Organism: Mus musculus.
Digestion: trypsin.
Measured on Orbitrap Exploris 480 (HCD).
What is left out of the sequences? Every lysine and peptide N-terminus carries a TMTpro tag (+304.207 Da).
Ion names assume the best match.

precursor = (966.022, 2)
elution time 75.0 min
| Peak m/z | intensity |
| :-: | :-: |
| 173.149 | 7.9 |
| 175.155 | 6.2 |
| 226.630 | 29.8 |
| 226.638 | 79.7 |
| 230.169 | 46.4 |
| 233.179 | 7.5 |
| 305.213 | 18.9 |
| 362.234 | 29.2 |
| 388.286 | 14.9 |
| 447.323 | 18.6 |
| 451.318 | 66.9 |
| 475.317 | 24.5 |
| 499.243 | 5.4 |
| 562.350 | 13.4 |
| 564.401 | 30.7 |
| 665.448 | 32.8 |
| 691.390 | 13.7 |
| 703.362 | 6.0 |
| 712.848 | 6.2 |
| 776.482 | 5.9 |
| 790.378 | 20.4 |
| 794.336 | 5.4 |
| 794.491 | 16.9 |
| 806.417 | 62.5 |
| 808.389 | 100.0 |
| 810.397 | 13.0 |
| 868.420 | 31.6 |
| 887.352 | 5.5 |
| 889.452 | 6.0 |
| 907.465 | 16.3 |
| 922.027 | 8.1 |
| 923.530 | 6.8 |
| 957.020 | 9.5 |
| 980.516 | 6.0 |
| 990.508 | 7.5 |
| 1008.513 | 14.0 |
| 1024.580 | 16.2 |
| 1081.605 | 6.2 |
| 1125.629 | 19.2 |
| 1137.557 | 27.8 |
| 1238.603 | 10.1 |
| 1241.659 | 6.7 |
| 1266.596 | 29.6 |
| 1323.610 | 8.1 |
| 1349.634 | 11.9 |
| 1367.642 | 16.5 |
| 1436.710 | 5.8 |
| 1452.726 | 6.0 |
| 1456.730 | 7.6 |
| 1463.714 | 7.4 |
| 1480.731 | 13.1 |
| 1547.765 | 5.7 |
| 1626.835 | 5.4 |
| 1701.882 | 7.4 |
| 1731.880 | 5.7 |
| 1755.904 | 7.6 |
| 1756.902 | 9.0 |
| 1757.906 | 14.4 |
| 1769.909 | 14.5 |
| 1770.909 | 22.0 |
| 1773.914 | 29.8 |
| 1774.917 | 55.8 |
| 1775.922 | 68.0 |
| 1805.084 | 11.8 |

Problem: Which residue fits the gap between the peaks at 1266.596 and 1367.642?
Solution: That is a gap of 101.046, so it matches threonine (T) (residue mass 101.048).

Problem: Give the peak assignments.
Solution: 451.318 = y1, 564.401 = y2, 665.448 = y3, 794.491 = y4, 923.530 = y5, 1024.580 = y6, 1125.629 = y7, 1456.730 = y10, 362.234 = b1, 475.317 = b2, 562.350 = b3, 691.390 = b4, 806.417 = b5, 907.465 = b6, 1008.513 = b7, 1137.557 = b8, 1266.596 = b9, 1367.642 = b10, 1480.731 = b11, 776.482 = y4-H2O, 889.452 = b6-H2O, 990.508 = b7-H2O, 1349.634 = b10-H2O, 447.323 = a2, 980.516 = a7, 1238.603 = a9, 1452.726 = a11, 957.020 = precursor-H2O²⁺, 305.213 = cleaved tag

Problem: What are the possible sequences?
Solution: GLSEDTTEETLK
Probability correct: 99%

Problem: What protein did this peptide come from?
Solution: Nucleolin (Ncl, P09405), residues 575 to 586.

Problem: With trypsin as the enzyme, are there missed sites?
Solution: No missed sites.

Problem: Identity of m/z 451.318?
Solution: m/z 451.318, ion y1, the last residue (K), charge 1+.